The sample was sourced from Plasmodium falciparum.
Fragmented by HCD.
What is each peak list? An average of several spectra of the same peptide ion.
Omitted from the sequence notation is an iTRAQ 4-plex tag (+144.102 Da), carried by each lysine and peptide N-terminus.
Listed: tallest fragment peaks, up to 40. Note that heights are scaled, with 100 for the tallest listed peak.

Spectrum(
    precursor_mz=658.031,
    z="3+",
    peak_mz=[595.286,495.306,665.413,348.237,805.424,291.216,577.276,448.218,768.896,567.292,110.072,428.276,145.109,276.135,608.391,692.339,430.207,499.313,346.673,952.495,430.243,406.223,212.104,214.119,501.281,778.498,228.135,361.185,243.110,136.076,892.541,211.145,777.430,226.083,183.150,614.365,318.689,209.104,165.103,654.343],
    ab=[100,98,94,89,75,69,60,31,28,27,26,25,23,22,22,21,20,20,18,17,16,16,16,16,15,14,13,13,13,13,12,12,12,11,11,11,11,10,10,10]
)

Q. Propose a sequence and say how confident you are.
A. SESFPLFQNLGLFGK
Confidence in the match: 99%

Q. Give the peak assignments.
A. 145.109 cleaved tag | 183.150 int PL-28 | 211.145 int PL | 228.135 int NL | 243.110 int QN | 276.135 int FQ | 291.216 y1 | 348.237 y2 | 361.185 b2 | 430.207 b3-18 | 448.218 b3 | 495.306 y3 | 567.292 a4 | 577.276 b4-18 | 595.286 b4 | 608.391 y4 | 665.413 y5 | 692.339 b5 | 777.430 a6 | 778.498 y6 | 805.424 b6 | 892.541 y7 | 952.495 b7

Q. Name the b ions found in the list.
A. b2, b3, b4, b5, b6 and b7.